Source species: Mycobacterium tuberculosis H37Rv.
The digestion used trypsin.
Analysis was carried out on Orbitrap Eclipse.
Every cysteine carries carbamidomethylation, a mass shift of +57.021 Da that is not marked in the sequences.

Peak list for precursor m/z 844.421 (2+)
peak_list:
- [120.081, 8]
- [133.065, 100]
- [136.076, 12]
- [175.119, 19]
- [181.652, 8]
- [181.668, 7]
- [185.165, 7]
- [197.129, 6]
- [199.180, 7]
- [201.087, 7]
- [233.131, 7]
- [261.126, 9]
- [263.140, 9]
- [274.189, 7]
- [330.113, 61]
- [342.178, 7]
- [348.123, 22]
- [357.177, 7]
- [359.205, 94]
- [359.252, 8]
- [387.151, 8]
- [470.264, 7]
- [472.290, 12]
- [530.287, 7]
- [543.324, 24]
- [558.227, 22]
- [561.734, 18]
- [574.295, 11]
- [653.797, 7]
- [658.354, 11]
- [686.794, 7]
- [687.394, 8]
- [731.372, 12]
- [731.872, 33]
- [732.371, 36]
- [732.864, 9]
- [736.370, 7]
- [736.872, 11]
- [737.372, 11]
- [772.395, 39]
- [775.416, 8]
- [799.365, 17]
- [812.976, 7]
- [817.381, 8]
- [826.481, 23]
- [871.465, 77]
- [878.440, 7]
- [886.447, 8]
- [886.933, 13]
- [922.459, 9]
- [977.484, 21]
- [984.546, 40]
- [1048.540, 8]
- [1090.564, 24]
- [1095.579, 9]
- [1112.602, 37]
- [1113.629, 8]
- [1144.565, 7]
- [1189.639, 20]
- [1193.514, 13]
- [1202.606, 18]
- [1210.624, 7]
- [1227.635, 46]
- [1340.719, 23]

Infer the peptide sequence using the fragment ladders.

The precursor ion at m/z 844.421 carries charge 2+, so its neutral mass is 1686.827 Da.

The y ions, taken from the C-terminus, build up from water plus a proton (19.018):
y1 175.119: +156.101 = R
y3 359.205: +184.086 = a gap that fits P + S (order open)
y4 472.290: +113.085 = L/I
y5 543.324: +71.034 = A
y6 658.354: +115.030 = D
y7 772.395: +114.041 = N
y8 871.465: +99.070 = V
y9 984.546: +113.081 = L/I
y10 1112.602: +128.056 = Q
y11 1227.635: +115.033 = D
y12 1340.719: +113.084 = L/I
The gap from the last y ion to the whole peptide (MH+) is 347.12, which corresponds to a gap that this step does not resolve

Starting from a proton (1.007), the b series reads from the N-terminus:
b2 201.087: +200.080 = a gap that fits A + E (order open)
b3 348.123: +147.036 = M(+15.99)
b ion 817.381: +469.258 = a gap that this step does not resolve

Sequence with mass gaps: [200.080]M(ox)LDQLVNDAL[184.086]R. Each L may be isoleucine.

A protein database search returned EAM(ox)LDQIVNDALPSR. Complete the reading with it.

200.080 = EA (calculated 200.080)
184.086 = PS (calculated 184.085)
The whole peptide comes to 1686.825 Da, against 1686.827 measured.

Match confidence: confident
Matched peaks: y1 175.12, b2 201.09, int M(ox)L-CO 233.13, int M(ox)L 261.13, b3-H2O 330.11, y3-NH3 342.18, b3 348.12, int LDQ 357.18, y3 359.21, int LDQI 470.26, y4 472.29, y5 543.32, b5-H2O 558.23, y6 658.35, y7 772.40, b7-H2O 799.37, b7 817.38, y8 871.47, y9 984.55, y10-NH3 1095.58, y10 1112.60, y11 1227.64, y12 1340.72
Further peaks fit a co-eluting peptide: EGAEIVISDIDEATVK/2 at m/z 844.93, with b4 387.15, y7 775.42, y9 977.48, y10 1090.56, y11 1189.64